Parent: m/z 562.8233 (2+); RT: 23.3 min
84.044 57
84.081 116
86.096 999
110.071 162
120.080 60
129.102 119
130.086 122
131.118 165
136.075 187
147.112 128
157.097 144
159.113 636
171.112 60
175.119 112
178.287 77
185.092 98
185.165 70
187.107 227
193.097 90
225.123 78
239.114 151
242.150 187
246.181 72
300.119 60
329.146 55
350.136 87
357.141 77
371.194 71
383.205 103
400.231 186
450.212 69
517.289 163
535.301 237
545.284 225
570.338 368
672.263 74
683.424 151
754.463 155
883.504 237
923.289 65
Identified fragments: Imm-E-H2O 84.044 | Imm-L/I 86.096 | int. LG 171.112 | y1 175.119 | b2-NH3 225.123 | b2 242.150 | int. QEA 329.146 | b3 371.194 | y4-NH3 383.205 | y4 400.231 | y6 570.338 | y7 683.424 | y8 754.463 | y9 883.504
ID: LQEALGLPAGR [0.99]
Chemical formula: C49H85N15O15; Calculated monoisotopic mass: 1123.6350 Da; Intensity explained: 43%; From protein: C-type lectin domain family 11 member A (CLEC11A, Q9Y240)

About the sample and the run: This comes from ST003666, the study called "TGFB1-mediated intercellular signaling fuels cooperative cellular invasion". The sample was prepared from Homo sapiens. The sample: material: conditioned medium; strain: follower subpopulation. The proteins were cleaved with trypsin. Acquisition: HCD on Thermo Orbitrap Fusion Lumos Tribrid.